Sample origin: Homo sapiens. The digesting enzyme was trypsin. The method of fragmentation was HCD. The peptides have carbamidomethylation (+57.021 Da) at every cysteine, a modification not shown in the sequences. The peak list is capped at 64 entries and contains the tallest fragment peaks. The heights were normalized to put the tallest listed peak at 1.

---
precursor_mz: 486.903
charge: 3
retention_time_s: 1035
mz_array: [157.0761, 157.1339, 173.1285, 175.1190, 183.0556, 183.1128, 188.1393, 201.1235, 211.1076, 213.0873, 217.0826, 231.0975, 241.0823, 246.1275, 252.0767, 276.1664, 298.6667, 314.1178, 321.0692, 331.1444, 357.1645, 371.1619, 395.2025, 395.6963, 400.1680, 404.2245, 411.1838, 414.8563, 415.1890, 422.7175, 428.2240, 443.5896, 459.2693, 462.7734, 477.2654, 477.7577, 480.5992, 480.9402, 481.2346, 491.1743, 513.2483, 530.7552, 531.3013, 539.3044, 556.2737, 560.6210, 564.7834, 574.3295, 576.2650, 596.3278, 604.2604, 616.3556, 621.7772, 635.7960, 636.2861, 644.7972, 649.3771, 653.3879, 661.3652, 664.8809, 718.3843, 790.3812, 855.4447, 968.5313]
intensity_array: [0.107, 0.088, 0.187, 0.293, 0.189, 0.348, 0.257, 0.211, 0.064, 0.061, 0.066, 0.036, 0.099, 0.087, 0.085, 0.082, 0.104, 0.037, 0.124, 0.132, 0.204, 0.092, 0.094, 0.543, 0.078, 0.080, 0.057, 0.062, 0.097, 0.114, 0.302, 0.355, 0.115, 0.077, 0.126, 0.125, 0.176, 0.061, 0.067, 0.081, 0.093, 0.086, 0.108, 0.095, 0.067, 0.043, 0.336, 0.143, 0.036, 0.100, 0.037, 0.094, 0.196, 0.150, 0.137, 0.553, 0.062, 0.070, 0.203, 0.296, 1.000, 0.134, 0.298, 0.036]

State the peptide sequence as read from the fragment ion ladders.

From precursor m/z 486.903 and charge 3+, the neutral mass comes to 1457.687 Da.

y ladder, read from the C-terminal end, beginning with water plus a proton (19.018):
y1 175.1190: +156.1012 = R
y2 276.1664: +101.0474 = T
y3 404.2245: +128.0581 = Q
y5 574.3295: +170.1050 = a gap (could be A + V, or G + L/I, in either order)
y6 661.3652: +87.0357 = S
y7 718.3843: +57.0191 = G
y8 855.4447: +137.0604 = H
y9 968.5313: +113.0866 = L/I
Last y ion to MH+: 490.16 = unidentified residues

Stepping through the b ions from the N-terminus, beginning from a proton (1.007):
b? 331.1444: +330.1371 = unidentified residues
b? 491.1743: +160.0299 = C(+57.02)
b? 604.2604: +113.0861 = L/I

Partial sequence: (330.1371 Da)CLHGS(170.1050 Da)QTR. Read L as L or I.

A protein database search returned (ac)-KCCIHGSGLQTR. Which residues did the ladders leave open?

Gap 330.1371 -> (ac)-KC(cam) (330.136)
Gap 170.1050 -> GL (170.106)
Calculated mass 1457.687 Da; observed 1457.687 Da.

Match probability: 99%
Peaks accounted for: {"y7": 718.3843, "y11++": 644.7972, "y10++": 564.7834, "y8++": 428.2240, "y8": 855.4447, "y1": 175.1190, "y6": 661.3652, "y11-H2O++": 635.7960, "y5": 574.3295, "y11-NH3++": 636.2861, "b2": 331.1444, "int. CC": 321.0692, "int. IHGS": 395.2025, "b5++": 371.1619, "y2": 276.1664, "b3": 491.1743, "y3": 404.2245, "y10-NH3++": 556.2737, "int. CIH": 411.1838, "b2-NH3": 314.1178, "b4": 604.2604, "y9": 968.5313, "a4": 576.2650}